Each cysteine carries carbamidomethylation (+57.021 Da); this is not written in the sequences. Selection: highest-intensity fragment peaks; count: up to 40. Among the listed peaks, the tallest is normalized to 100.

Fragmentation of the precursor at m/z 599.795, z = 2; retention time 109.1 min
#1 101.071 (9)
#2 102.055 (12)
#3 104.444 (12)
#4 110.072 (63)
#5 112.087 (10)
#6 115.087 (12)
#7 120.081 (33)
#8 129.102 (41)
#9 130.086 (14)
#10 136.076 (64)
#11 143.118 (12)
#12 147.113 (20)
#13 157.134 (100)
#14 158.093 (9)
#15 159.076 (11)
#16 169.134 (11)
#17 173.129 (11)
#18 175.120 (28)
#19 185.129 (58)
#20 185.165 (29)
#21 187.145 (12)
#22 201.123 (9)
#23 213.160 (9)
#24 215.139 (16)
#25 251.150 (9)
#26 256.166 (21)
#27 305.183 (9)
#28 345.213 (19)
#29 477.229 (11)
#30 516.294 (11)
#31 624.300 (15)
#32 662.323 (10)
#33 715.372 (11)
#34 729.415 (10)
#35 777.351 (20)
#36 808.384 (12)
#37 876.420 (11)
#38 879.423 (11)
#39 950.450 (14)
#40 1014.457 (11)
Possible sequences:
- AIAATM[Oxidation]FGDASK (confidence 0.99)
Modifications: oxidation on M6
Chemical formula: C51H83N13O18S
Explained intensity: 44%
Bonds covered: 6 of 11
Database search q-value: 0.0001
Fragment annotation: 157.134 is a2, 185.129 is b2, 129.102 is y1-H2O, 120.081 is imm. F, 256.166 is b3, 147.113 is y1, 624.300 is y6, 130.086 is y1-NH3, 808.384 is y8-CH4SO, 477.229 is y5, 1014.457 is y10, 879.423 is y9-CH4SO, 305.183 is y3

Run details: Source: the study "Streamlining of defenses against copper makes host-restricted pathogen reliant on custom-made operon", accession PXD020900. Material from Bordetella bronchiseptica was analysed. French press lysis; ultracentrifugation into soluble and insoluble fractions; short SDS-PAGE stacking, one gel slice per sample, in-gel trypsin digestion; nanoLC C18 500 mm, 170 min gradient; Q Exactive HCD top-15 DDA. Sample details: material: cells; medium: Stainer-Scholte medium. The peptides result from digestion with trypsin. The instrument was Q Exactive.